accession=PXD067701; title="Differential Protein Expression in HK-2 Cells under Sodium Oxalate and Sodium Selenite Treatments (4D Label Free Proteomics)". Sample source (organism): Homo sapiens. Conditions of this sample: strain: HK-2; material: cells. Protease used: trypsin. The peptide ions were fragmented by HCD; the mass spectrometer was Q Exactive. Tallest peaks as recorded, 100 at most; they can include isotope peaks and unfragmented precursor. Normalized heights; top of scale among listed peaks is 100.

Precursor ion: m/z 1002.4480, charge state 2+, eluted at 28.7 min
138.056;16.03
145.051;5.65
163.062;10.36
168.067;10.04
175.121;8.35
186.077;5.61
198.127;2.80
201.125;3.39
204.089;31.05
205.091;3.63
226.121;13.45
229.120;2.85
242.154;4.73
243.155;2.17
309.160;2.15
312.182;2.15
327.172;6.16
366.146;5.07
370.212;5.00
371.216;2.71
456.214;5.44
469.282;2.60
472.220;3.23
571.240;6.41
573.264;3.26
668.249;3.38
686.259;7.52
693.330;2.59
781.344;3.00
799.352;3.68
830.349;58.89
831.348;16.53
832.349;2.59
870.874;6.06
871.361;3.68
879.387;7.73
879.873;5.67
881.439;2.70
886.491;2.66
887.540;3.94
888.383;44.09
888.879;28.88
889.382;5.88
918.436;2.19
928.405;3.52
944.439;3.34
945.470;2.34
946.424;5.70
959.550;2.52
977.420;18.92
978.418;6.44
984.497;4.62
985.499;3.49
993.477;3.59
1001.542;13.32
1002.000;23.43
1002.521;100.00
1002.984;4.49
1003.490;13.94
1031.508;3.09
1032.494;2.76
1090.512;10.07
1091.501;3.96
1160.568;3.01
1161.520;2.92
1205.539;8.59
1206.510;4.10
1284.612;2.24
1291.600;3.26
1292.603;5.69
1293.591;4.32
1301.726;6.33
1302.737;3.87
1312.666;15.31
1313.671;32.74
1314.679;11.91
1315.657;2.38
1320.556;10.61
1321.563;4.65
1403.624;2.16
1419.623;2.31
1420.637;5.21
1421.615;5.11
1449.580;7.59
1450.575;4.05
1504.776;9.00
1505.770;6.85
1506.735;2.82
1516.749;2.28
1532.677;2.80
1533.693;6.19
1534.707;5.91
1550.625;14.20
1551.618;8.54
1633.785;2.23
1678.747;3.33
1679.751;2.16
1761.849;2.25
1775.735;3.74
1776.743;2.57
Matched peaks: 175.121 is y1 +R; 312.182 is y2 +H; 472.220 is y3 +C[+57.0215]; 573.264 is y4 +T; 830.349 is y6 +PC[+57.0215]; 977.420 is y7 +F; 1090.512 is y8 +L; 1205.539 is y9 +D; 1320.556 is y10 +D; 1449.580 is y11 +E; 1550.625 is y12 +T; 1678.747 is y13 +Q; 1775.735 is y14 +P; 888.383 is y14++; 229.120 is b2 +VE; 799.352 is b7; 1532.677 is b13; 879.387 is y14-H2O++; 879.873 is y14-NH3++; 781.344 is b7-H2O; 201.125 is a2; 309.160 is internal PQT-H2O; 327.172 is internal PQT; 456.214 is internal EPQT; 571.240 is internal PQTED; 831.348 is y6 13C; 832.349 is y6 13C2; 888.879 is y14++ 13C; 889.382 is y14++ 13C2; 978.418 is y7 13C; 1321.563 is y10 13C; 1450.575 is y11 13C; 1551.618 is y12 13C; 1679.751 is y13 13C; 1776.743 is y14 13C
Peptide: VEPQTEDDLFPC[+57.0215]TC[+57.0215]HR - confident
Modified residues: carbamidomethylation on C12 and carbamidomethylation on C14
Error: +15.0 ppm
Share of listed intensity explained: 40%
Backbone bonds with an ion: 13 of 15
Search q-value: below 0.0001
Organism: Homo sapiens
Neutral mass: 2002.881 Da
Residues whose order the peaks leave open: V1-E2, P11-C12